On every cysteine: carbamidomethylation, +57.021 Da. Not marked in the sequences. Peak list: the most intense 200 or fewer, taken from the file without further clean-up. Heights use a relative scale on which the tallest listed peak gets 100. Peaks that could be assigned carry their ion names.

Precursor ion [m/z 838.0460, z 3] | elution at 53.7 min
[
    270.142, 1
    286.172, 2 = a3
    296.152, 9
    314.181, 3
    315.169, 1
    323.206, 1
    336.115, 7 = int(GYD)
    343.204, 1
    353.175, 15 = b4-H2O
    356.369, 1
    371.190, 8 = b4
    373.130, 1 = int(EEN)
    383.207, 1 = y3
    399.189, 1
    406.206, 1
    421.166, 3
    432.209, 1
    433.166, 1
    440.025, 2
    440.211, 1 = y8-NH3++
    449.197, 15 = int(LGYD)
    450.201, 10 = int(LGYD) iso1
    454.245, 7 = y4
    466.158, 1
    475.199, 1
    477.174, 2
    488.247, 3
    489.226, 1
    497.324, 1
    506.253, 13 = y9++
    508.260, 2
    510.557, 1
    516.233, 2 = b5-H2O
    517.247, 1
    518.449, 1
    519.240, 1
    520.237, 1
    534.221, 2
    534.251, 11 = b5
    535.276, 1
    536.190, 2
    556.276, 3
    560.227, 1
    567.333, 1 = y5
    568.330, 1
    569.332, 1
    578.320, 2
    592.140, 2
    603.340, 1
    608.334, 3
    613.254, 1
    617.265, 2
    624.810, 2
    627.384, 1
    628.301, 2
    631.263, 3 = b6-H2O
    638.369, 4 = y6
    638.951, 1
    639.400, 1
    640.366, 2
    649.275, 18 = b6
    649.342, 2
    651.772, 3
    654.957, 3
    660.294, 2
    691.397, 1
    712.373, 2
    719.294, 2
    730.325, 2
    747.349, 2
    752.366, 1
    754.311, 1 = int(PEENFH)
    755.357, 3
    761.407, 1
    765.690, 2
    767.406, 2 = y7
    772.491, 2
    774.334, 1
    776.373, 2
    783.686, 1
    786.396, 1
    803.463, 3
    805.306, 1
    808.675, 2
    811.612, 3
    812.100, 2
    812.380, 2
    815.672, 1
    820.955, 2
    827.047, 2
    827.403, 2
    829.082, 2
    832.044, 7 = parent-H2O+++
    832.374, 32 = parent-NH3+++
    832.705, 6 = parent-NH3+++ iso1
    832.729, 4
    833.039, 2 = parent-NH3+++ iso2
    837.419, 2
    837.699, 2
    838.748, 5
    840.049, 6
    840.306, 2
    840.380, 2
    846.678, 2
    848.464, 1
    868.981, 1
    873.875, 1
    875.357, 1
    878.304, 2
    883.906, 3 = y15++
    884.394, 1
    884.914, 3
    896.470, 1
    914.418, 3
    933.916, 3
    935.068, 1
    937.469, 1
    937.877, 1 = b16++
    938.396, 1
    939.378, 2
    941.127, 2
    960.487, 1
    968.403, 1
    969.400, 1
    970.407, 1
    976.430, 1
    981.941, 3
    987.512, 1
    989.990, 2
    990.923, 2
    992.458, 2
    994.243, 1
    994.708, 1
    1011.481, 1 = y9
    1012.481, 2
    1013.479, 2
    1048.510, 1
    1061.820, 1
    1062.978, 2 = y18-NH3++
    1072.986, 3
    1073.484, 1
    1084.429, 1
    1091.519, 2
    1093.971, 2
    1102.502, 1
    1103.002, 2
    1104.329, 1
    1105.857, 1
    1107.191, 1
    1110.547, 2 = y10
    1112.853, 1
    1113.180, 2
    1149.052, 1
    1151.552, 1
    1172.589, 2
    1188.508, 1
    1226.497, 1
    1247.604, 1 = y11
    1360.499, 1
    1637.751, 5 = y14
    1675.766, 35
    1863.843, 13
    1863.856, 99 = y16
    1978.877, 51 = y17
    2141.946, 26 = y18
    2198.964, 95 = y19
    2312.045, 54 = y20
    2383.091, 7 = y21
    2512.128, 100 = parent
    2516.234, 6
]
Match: EALGYDPEENFHVDEEALAHAR
Chance of being right: 0.99
Mods: none
Chemical formula: C109H158N30O39
Share of listed intensity explained: 68%
Cleavages seen: 16 of 21

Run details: Proteins were proteolysed with trypsin.